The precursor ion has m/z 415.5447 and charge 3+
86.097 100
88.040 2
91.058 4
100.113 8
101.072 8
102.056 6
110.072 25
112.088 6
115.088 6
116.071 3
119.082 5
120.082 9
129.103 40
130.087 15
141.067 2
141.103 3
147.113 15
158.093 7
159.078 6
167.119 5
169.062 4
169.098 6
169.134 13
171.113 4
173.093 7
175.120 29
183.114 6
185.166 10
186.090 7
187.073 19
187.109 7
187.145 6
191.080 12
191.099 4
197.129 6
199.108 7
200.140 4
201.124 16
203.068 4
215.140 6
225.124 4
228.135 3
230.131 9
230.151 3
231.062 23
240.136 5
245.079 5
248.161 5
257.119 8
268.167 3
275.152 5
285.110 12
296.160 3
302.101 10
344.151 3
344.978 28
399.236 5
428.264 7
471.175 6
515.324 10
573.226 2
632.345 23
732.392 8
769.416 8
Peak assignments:
175.120: y1
428.264: y4
632.345: y6
769.416: y7
158.093: y1-NH3
86.097: imm L/I
110.072: imm H
112.088: imm R-NH3
120.082: imm F
Best match: TC[+57.0215]TLHGFPGVR - 90%
Formula: C54H85N17O15S | Precursor mass error: -0.7 ppm | Protein: DUF4232 domain-containing protein (SRIMR7_00385, A0ABY3YSH2)

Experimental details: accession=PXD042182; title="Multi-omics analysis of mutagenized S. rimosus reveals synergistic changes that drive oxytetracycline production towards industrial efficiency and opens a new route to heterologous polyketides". Organism(s): Streptomyces rimosus subsp. rimosus. Recorded for this sample: material: cells. The peptides come from proteins digested with trypsin. The instrument in this experiment was Q Exactive HF. The software merged each recognised isotope cluster into one peak at charge 1.